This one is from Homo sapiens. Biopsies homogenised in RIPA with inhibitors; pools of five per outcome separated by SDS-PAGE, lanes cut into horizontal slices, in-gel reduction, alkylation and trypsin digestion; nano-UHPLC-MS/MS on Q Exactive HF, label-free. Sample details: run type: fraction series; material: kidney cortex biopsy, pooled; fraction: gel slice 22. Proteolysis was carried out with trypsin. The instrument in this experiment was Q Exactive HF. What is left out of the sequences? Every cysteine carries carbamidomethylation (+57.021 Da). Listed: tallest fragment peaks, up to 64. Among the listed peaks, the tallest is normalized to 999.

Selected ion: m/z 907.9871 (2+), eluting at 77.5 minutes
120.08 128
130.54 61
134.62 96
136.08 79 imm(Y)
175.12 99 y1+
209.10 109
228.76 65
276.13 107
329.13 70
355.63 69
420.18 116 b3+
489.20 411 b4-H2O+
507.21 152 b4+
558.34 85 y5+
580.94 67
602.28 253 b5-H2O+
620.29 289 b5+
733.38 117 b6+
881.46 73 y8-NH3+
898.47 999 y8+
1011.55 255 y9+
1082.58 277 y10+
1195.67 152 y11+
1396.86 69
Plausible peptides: {"[Acetyl]-VYDSLLALPQDLQAAR": "90%"}
Precursor error: +1.2 ppm
Cleavages seen: 8 of 15